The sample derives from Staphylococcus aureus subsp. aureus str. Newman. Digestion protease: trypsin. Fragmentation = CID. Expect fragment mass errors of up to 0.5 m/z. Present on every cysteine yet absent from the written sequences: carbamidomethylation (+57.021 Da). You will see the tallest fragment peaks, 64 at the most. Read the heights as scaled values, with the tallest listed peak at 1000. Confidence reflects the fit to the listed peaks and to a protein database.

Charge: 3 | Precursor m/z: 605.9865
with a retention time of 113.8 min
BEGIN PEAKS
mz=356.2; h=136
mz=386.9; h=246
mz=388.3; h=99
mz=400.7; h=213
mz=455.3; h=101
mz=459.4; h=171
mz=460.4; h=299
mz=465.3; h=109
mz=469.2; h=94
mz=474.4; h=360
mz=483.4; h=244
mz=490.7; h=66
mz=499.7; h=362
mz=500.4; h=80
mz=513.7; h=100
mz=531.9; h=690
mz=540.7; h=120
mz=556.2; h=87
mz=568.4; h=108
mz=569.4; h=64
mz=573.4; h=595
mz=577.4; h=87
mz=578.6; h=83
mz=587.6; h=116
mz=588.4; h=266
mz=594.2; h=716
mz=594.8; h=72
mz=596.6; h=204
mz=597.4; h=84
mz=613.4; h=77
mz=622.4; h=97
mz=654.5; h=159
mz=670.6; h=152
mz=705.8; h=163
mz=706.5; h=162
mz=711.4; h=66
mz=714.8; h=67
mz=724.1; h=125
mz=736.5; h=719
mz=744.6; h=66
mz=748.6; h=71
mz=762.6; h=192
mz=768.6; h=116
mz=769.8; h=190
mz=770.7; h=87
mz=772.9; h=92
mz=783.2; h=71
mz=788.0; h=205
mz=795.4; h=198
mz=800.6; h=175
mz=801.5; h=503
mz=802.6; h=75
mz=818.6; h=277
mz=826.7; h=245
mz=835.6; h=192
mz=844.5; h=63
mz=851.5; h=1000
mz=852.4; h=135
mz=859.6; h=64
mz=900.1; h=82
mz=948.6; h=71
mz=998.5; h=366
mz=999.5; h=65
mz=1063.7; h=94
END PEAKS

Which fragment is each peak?
388.3  y3
459.4  y4
573.4  y5
736.5  y6
851.5  y7
998.5  y8
499.7  y8++
724.1  y12++
788.0  y13++
844.5  y14++
818.6  b7
483.4  b8++
622.4  b10++
490.7  y8-H2O++
948.6  b8-NH3
474.4  b8-H2O++
531.9  b9-H2O++
613.4  b10-H2O++
762.6  b13-H2O++
826.7  b14-H2O++
835.6  b14++ or y14-H2O++
852.4  y7 13C
999.5  y8 13C

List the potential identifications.
QLKPFGFFDYNALQK - 99%

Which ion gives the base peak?
That peak, m/z 851.5, is y7: the last 7 residues (DYNALQK), charge 1+.

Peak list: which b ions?
b7, b8 and b10.

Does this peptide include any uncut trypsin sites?
No.

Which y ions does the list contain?
y3, y4, y5, y6, y7, y8, y12, y13 and y14.